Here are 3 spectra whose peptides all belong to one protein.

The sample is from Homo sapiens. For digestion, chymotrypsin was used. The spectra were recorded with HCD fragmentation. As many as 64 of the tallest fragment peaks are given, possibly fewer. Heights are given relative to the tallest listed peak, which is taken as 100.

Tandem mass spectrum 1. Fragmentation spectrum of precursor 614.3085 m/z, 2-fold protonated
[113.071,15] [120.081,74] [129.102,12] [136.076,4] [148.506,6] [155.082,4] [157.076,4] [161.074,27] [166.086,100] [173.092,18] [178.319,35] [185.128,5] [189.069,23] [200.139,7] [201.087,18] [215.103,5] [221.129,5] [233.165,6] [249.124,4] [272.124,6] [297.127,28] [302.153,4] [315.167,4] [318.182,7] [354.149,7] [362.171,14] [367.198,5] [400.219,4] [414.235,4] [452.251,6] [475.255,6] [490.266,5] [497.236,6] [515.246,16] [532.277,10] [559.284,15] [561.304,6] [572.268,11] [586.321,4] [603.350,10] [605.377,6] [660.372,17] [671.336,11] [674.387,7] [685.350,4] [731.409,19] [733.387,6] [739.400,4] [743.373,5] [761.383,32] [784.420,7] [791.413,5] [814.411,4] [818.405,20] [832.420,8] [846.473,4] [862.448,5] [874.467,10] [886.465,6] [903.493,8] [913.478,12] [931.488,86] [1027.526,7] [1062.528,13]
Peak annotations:
y_1 +F 166.086
y_2 +M 297.127
y_3 +G 354.149
y_9 1027.526
b_2 +AE 201.087
b_3 +A 272.124
b_4 +K 400.219
b_5 +D 515.246
b_7 +VF 761.383
b_8 +L 874.467
b_9 +G 931.488
b_10 +M 1062.528
b_5-H2O 497.236
b_5-H2O^2 249.124
b_7-H2O 743.373
b_9-H2O 913.478
a_2 173.092
a_7 733.387
a_8 846.473
a_9 903.493
int(GM-CO) 161.074
int(GM) 189.069
int(AK) 200.139
int(DV) 215.103
int(LGM) 302.153
int(AKD) 315.167
int(FLG) 318.182
int(DVF) 362.171
int(AKDV) 414.235
int(DVFL) 475.255
int(KDVF) 490.266
Imm-F 120.081
Ranking: {"AEAKDVFLGMF": "very strong, 99%"}

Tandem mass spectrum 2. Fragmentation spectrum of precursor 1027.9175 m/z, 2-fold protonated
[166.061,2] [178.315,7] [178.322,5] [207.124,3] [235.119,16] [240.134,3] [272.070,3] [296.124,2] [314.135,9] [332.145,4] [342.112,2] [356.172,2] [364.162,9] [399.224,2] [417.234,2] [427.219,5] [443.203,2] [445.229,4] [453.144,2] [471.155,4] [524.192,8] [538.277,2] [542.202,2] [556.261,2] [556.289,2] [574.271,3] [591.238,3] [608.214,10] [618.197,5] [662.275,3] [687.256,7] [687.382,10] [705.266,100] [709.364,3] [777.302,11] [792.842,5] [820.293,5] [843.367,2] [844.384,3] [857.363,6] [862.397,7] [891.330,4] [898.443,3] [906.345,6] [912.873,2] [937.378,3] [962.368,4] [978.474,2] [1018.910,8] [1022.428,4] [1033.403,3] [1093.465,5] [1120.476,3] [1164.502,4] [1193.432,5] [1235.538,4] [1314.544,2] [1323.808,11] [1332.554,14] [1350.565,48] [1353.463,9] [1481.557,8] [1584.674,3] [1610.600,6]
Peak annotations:
y_2 +C[+57.0215]Y 342.112
y_3 +E 471.155
y_4 +H 608.214
y_5 +P 705.266
y_6 +D 820.293
y_7 +A 891.330
y_8 +A 962.368
y_9 +A 1033.403
y_10 +C[+57.0215] 1193.432
y_11 +C[+57.0215] 1353.463
y_12 +K 1481.557
y_13 +E 1610.600
y_15^2 +TL 912.873
b_3 +ETT 332.145
b_4 +L 445.229
b_5 +E 574.271
b_7 +KC[+57.0215] 862.397
b_8 +C[+57.0215] 1022.428
b_9 +A 1093.465
b_10 +A 1164.502
b_11 +A 1235.538
b_12 +D 1350.565
b_14 +PH 1584.674
b_14^2 792.842
b_15^2 +E 857.363
b_16^2 +C[+57.0215] 937.378
y_3-H2O 453.144
y_5-H2O 687.256
b_3-H2O 314.135
b_4-H2O 427.219
b_5-H2O 556.261
b_7-H2O 844.384
b_12-H2O 1332.554
a_4 417.234
precursor-H2O^2 1018.910
int(PH-CO) 207.124
int(PH) 235.119
int(PHE) 364.162
int(PHEC[+57.0215]) 524.192
Ranking: {"ETTLEKC[+57.0215]C[+57.0215]AAADPHEC[+57.0215]Y": "very strong, 99%"}

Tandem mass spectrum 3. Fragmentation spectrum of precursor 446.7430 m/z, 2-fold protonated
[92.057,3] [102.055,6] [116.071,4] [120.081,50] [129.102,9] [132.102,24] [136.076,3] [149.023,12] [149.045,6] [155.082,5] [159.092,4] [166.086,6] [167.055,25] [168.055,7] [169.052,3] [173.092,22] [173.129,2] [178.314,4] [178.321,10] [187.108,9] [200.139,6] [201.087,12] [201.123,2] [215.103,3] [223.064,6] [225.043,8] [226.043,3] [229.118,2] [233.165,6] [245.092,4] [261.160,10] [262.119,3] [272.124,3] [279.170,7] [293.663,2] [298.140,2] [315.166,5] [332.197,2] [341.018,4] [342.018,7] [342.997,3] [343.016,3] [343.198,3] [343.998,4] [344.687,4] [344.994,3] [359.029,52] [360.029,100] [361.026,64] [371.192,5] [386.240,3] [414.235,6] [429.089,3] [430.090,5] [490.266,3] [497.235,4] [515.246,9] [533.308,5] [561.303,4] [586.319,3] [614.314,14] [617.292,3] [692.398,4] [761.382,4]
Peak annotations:
y_1 +L 132.102
y_2 +F 279.170
y_6 692.398
b_2 +AE 201.087
b_3 +A 272.124
b_5 +KD 515.246
b_6 +V 614.314
b_7 +F 761.382
y_2-H2O 261.160
b_5-H2O 497.235
a_2 173.092
a_6 586.319
int(AKD) 315.166
int(KDV) 343.198
int(AKDV) 414.235
int(KDVF) 490.266
Imm-E 102.055
Imm-F 120.081
Ranking: {"AEAKDVFL": "very strong, 98%"}

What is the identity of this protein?
Albumin (ALB, P02768).

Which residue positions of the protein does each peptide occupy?
AEAKDVFL (344-351), AEAKDVFLGMF (344-354), ETTLEKCCAAADPHECY (378-394).

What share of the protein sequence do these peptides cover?
28 of 609 amino acid residues (5%).